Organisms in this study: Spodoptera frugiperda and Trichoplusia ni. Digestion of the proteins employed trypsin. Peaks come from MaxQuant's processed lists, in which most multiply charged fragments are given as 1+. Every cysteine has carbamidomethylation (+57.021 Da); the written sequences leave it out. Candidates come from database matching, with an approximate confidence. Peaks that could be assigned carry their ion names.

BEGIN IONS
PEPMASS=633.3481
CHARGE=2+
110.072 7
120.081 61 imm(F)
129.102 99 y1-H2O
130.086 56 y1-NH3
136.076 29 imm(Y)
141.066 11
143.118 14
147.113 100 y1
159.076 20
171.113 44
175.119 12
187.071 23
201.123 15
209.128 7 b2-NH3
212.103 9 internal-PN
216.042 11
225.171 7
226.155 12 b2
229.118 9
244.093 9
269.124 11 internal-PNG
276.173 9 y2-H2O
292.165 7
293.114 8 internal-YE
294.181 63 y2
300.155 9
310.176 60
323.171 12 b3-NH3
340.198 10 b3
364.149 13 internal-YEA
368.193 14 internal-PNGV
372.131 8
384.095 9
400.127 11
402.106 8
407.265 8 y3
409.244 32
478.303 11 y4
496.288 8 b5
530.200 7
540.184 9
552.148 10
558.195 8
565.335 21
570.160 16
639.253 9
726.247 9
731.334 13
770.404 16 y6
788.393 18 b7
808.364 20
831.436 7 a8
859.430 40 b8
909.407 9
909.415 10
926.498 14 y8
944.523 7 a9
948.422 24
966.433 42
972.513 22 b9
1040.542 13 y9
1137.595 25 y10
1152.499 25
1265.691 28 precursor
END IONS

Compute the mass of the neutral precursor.
A neutral mass of 1264.682 Da follows from (m/z − 1.00728) × 2.

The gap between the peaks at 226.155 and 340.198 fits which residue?
The gap equals 114.043 and corresponds to asparagine (N), which has a residue mass of 114.043.

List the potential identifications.
KPNGVYEAIFK
Confidence: 0.99